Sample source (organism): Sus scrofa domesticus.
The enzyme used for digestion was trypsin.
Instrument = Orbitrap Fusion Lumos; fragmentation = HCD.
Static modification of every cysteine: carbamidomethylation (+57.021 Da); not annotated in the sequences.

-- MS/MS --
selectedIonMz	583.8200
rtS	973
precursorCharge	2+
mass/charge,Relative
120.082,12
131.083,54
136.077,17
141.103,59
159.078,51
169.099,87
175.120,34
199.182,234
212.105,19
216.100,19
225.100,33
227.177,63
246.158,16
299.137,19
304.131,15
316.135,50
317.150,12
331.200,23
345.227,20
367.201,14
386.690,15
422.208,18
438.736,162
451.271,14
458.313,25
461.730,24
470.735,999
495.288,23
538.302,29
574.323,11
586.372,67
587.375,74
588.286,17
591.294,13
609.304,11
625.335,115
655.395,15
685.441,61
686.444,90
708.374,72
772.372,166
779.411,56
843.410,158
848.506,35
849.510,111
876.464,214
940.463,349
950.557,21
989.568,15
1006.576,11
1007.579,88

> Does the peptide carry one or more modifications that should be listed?
Yes, as follows: oxidation on M5.

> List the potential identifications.
- LIPAM[Oxidation]SSYLR (0.99)

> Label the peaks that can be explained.
470.735: y8++; 940.463: y8; 199.182: a2; 876.464: y8-CH4SO; 772.372: y6; 438.736: y8-CH4SO++; 843.410: y7; 625.335: y5; 169.099: int. PA; 708.374: y6-CH4SO; 227.177: b2; 141.103: int. PA-CO; 779.411: y7-CH4SO; 316.135: int. PAM[Oxidation]; 175.120: y1; 538.302: y4; 461.730: y8-H2O++; 422.208: y7++; 136.077: Y immonium; 386.690: y6++; 451.271: y3

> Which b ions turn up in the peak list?
b2.